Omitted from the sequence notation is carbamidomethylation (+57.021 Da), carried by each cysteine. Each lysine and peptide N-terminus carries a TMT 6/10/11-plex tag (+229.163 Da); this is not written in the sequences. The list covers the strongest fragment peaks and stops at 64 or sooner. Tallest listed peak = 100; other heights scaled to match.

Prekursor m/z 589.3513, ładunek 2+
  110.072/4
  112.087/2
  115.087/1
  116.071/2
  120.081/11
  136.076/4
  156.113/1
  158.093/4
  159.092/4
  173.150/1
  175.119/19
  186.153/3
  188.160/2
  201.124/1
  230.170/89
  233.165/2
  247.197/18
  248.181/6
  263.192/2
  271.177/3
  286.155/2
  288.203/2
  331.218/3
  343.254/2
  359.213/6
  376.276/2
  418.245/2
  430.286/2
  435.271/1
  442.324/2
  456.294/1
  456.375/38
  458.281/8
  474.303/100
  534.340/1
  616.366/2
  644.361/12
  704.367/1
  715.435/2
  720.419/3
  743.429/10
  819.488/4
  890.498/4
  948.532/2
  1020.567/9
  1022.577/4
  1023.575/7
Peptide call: EVWVFLR
Certainty: 99%
Alternatives: none
PTMs: only the fixed ones
Precursor error: +1.9 ppm
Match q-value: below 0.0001
Protein match: Uncharacterized protein (Synpcc7942_0667, Q31QH0)
Measured neutral mass: 1176.688 Da
Stretches of unproven order: none
Fragment ions: 230.170 is cleaved tag, 175.119 is y1, 644.361 is b3, 120.081 is immonium F, 743.429 is b4, 458.281 is b2, 359.213 is b1, 819.488 is y6, 158.093 is y1-NH3, 890.498 is b5, 159.092 is immonium W, 331.218 is a1, 271.177 is y2-NH3, 720.419 is y5, 288.203 is y2, 715.435 is a4, 430.286 is a2, 418.245 is y3-NH3, 616.366 is a3, 112.087 is immonium R-NH3, 534.340 is y4, 435.271 is y3

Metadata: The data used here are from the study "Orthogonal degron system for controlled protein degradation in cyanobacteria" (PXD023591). Taxonomy: Synechococcus elongatus PCC 7942 = FACHB-805. Acetone precipitation, TFE-assisted reduction/alkylation, trypsin/LysC digestion, C18 StageTip cleanup, TMT labelling and pooling; nanoLC C18 125-min gradient on Q Exactive HF-X, top-15 HCD DDA. Digestion protease: trypsin.